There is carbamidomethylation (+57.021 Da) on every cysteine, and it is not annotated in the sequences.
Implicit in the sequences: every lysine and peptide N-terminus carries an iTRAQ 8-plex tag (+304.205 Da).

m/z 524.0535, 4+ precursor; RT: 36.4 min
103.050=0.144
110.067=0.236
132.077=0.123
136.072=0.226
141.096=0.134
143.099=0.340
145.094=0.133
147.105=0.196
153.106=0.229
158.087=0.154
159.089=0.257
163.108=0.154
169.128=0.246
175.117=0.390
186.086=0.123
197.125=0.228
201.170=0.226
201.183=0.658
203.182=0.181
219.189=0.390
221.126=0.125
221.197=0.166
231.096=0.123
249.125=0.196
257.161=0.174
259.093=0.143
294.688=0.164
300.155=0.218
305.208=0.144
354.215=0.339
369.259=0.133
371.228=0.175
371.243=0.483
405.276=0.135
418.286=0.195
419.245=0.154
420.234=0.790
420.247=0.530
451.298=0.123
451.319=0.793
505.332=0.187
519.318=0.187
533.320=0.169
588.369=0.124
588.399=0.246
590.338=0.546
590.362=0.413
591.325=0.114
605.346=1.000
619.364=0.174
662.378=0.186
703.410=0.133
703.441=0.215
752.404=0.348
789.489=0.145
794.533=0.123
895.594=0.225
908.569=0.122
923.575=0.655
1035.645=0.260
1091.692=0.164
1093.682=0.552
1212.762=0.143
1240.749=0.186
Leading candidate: KGEIGFTFSFPVR - secure
Mods: only the fixed ones | Formula: C85[13C]14H153N23[15N]2O24 | Mass error: -3.9 ppm | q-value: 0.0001 | Protein's organism: Arachis hypogaea | Precursor neutral mass: 2092.185 Da | Order taken from the database: I4-G5, S9-F10, P11-V12
Peak assignments:
605.346: y5
923.575: b3
1093.682: b5
371.243: y3
175.117: y1
752.404: y6
354.215: y3-NH3
300.155: internal GEI
1240.749: b6
257.161: y2-NH3
369.259: b1++
794.533: b2

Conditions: This one is from Arachis hypogaea. Recorded for this sample: run type: fraction series; material: shell; extract: high-pH reversed-phase peptide fraction; itraq channels: mixed treatment conditions. Enzyme: trypsin. The spectra were recorded on TripleTOF 5600.